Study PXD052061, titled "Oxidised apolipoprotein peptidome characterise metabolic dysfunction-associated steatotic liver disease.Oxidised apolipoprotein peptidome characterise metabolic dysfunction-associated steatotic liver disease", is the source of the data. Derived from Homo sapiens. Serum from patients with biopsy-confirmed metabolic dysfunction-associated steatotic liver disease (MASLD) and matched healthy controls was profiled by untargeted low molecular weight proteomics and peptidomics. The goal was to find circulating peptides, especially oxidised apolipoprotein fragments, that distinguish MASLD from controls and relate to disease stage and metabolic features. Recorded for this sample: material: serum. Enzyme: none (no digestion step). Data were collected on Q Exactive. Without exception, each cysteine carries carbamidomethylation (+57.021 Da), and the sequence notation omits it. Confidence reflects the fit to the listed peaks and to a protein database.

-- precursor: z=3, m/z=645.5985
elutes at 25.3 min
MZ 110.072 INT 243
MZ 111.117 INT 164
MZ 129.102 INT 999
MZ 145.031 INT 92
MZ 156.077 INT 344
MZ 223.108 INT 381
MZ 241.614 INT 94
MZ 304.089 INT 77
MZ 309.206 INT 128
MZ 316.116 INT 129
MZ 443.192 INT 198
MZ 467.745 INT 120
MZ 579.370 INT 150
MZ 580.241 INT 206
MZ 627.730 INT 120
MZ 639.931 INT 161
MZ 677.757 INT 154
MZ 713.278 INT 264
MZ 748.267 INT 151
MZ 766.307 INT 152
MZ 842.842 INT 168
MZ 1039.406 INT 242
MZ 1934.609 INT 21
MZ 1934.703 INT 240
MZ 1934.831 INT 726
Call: SYKMADEAGSEADHEGTH [strong]
Calculated mass: 1933.7748 Da
Error: -0.6 ppm
Bonds covered: 8 of 17
Source protein: Fibrinogen alpha chain (FGA, P02671)
Protein positions: 600-617
Species: Homo sapiens
What each peak is:
imm. H: 110.072
y1: 156.077
a2: 223.108
y4: 443.192
y5: 580.241
prec-NH3+++: 639.931
y13++: 677.757
y14++: 713.278
y7: 766.307
y16++: 842.842
y10: 1039.406